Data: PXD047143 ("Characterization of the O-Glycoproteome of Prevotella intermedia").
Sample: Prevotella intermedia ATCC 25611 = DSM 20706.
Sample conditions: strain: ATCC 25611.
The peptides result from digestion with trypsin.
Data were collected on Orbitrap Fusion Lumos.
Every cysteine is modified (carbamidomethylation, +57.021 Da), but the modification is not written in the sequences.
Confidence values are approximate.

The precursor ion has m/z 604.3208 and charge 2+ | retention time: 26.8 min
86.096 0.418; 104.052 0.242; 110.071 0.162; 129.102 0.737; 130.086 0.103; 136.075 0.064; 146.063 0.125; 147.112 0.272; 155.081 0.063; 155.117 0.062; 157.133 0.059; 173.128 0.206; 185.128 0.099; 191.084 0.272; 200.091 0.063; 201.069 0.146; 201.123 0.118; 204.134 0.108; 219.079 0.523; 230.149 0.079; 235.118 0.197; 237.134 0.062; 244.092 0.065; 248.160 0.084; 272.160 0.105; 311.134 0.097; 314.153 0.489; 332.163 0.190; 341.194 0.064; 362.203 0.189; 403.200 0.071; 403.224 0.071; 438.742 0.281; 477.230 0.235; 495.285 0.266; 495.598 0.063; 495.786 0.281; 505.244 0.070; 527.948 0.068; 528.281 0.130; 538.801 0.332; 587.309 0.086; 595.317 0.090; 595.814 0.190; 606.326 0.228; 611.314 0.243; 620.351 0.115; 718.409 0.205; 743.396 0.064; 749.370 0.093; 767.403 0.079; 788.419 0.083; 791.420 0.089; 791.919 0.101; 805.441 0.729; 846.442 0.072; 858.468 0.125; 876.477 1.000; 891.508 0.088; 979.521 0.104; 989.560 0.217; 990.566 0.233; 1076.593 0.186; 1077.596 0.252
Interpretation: MSIASLKDNTK (prob. 99%)
Modified residues: none
Molecular formula: C50H90N14O18S
Theoretical neutral mass: 1206.6278 Da
Error: -0.6 ppm
Intensity explained: 74%
Bonds covered: 9 of 10
Neutral mass: 1206.627 Da
What each peak is: 86.096 is Imm-L/I; 104.052 is Imm-M; 129.102 is y1-H2O; 130.086 is y1-NH3; 147.112 is y1; 157.133 is int. IA-CO; 173.128 is int. SI-CO; 185.128 is int. IA; 191.084 is a2; 201.069 is b2-H2O; 201.123 is int. SI; 219.079 is b2; 230.149 is y2-H2O; 248.160 is y2; 272.160 is int. SIA; 314.153 is b3-H2O; 332.163 is b3; 362.203 is y3; 403.200 is b4; 403.224 is y7 2+; 438.742 is y8 2+; 477.230 is y4; 495.285 is y9 2+; 495.786 is y9 2+ M+1; 538.801 is y10 2+; 587.309 is y5-H2O; 595.317 is parent-H2O 2+; 718.409 is y6; 788.419 is y7-NH3; 805.441 is y7; 846.442 is b8; 858.468 is y8-H2O; 876.477 is y8; 989.560 is y9; 990.566 is y9 M+1; 1076.593 is y10